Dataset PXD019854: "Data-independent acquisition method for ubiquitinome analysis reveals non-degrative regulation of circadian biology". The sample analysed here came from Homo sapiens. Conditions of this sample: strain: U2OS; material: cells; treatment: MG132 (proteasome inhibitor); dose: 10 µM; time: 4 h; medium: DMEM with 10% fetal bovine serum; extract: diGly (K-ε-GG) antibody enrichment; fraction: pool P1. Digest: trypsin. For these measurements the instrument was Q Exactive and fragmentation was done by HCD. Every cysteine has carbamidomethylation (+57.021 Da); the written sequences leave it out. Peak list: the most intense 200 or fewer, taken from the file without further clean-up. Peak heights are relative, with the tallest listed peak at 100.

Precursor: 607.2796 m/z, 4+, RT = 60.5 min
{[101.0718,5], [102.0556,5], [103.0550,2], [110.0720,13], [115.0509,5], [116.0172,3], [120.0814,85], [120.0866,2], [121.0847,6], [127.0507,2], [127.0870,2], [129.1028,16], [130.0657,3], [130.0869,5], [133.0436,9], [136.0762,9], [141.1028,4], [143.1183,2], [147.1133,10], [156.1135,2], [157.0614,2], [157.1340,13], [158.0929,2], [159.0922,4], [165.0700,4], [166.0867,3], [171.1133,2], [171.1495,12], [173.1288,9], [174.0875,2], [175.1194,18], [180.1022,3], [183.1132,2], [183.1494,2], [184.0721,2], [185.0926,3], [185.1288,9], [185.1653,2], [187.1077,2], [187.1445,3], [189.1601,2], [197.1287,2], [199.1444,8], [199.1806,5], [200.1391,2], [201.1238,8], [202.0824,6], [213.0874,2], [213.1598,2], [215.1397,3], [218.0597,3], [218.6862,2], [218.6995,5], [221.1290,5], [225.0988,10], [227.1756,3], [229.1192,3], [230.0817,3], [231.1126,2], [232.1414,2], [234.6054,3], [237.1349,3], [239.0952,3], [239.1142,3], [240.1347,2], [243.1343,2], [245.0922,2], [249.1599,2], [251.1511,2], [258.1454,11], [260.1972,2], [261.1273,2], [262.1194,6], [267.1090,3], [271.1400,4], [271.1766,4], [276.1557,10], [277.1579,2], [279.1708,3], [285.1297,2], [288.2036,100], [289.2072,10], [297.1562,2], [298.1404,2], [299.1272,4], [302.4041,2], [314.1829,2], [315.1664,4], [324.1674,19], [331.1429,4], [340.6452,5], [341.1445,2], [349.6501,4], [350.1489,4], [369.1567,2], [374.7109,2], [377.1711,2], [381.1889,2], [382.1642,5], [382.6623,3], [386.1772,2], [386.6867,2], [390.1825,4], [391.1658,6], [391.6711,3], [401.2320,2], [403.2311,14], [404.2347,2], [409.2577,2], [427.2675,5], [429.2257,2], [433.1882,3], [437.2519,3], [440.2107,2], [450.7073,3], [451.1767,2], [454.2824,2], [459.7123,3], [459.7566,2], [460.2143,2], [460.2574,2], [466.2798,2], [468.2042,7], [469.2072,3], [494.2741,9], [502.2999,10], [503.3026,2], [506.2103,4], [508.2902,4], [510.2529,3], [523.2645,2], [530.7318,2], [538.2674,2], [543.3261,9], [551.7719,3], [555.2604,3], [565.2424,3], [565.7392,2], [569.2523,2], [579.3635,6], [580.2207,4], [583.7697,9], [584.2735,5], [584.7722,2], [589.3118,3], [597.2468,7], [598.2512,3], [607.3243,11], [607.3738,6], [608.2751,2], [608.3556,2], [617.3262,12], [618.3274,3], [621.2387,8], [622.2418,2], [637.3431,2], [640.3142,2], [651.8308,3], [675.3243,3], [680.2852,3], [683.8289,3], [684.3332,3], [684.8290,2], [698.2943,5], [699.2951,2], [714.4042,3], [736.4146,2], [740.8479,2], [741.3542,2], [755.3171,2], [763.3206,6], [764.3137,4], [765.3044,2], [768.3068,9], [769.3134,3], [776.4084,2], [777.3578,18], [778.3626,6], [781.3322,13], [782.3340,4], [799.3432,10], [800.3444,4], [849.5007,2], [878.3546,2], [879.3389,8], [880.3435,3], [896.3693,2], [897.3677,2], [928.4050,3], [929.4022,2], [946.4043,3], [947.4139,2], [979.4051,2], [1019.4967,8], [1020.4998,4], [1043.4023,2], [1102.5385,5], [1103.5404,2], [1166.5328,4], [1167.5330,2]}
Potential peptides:
* CGIHETTFNSIM[+15.9949]K[+114.0429]CDVDIR	confident, 99%
Modified residues: oxidation on M12 and a diglycine remnant of ubiquitin on K13; Molecular formula: C99H160N30O35S3; Monoisotopic mass: 2425.0825 Da; Mass error: +2.8 ppm; Backbone bonds with an ion: 17 of 18; Precursor neutral mass: 2425.089 Da; Order taken from the database: C1-G2
Labelled peaks:
  102.0556 E immonium
  110.0720 H immonium
  120.0814 F immonium
  121.0847 F immonium M+1
  133.0436 a(1)
  143.1183 int(GI-CO)
  158.0929 y(1)-NH3
  171.1133 int(GI)
  173.1288 int(SI-CO)
  174.0875 int(NS-CO)
  175.1194 y(1)
  183.1132 int(SI-H2O)
  184.0721 int(NS-H2O)
  201.1238 int(SI)
  202.0824 int(NS)
  218.0597 b(2)
  229.1192 int(DI)
  234.6054 b(4)++
  239.1142 int(HE-CO)
  251.1511 int(IH)
  261.1273 int(IM[+15.9949])
  262.1194 int(FN)
  267.1090 int(HE)
  271.1766 y(2)-NH3
  288.2036 y(2)
  289.2072 y(2) M+1
  297.1562 int(NSI-H2O)
  299.1272 b(5)++
  315.1664 int(NSI)
  331.1429 b(3)
  340.6452 b(6)-H2O++
  341.1445 b(6)-H2O++ M+1
  349.6501 b(6)++
  390.1825 int(M[+15.9949]K[+114.0429])
  391.1658 b(7)-H2O++
  391.6711 b(7)-H2O++ M+1
  403.2311 y(3)
  404.2347 y(3) M+1
  440.2107 a(4)
  468.2042 b(4)
  469.2072 int(HETT)
  502.2999 y(4)
  503.3026 y(4) M+1
  510.2529 y(7)++
  530.7318 b(9)++
  551.7719 y(8)-CH4SO++
  565.2424 b(10)-H2O++
  565.7392 b(10)-H2O++ M+1
  569.2523 a(5)
  583.7697 y(8)++
  584.2735 y(8)++ M+1
  584.7722 y(8)++ M+2
  597.2468 b(5)
  598.2512 b(5) M+1
  617.3262 y(5)
  618.3274 y(5) M+1
  640.3142 y(9)++
  651.8308 y(10)-CH4SO++
  680.2852 b(6)-H2O
  683.8289 y(10)++
  684.3332 y(10)++ M+1
  684.8290 y(10)++ M+2
  698.2943 b(6)
  699.2951 b(6) M+1
  740.8479 y(11)++
  741.3542 y(11)++ M+1
  777.3578 y(6)
  778.3626 y(6) M+1
  781.3322 b(7)-H2O
  782.3340 b(7)-H2O M+1
  799.3432 b(7)
  800.3444 b(7) M+1
  928.4050 b(8)-H2O
  929.4022 b(8)-H2O M+1
  946.4043 b(8)
  947.4139 b(8) M+1
  1019.4967 y(7)
  1020.4998 y(7) M+1
  1102.5385 y(8)-CH4SO
  1103.5404 y(8)-CH4SO M+1
  1166.5328 y(8)
  1167.5330 y(8) M+1